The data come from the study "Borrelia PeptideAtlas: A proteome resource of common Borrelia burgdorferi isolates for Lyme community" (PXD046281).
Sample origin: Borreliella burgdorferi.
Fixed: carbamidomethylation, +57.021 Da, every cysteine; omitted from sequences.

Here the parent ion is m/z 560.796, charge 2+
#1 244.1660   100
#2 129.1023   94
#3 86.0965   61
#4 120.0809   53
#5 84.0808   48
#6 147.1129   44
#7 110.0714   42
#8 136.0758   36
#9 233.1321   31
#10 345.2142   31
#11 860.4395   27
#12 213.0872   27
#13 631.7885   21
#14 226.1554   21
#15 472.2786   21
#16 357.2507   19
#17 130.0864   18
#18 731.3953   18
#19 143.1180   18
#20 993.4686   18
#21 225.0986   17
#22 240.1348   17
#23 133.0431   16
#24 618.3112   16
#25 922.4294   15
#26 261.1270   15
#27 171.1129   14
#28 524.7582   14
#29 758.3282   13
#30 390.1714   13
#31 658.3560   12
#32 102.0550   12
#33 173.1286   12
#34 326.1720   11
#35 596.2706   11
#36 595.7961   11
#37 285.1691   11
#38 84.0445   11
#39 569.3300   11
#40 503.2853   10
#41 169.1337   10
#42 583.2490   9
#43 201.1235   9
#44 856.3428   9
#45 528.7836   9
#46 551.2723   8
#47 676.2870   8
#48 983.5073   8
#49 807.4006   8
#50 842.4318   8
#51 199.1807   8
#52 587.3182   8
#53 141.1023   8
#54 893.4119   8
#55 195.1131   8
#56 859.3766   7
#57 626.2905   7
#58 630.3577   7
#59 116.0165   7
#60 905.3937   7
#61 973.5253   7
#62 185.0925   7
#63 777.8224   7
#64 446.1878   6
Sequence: KNKT[+79.9663]PVEPK (firm)
Molecular formula: C46H82N13O17P; Share of listed intensity explained: 33%; Bonds covered: 4 of 8; Precursor neutral mass: 1119.577 Da; Stretches of unproven order: K1-T4, V6-E7
Interpreted peaks:
84.0445,E-H2O immonium
84.0808,K-NH3 immonium
102.0550,E immonium
129.1023,y1-H2O
130.0864,y1-NH3
147.1129,y1
226.1554,y2-H2O
244.1660,y2
285.1691,y5++
472.2786,y4
569.3300,y5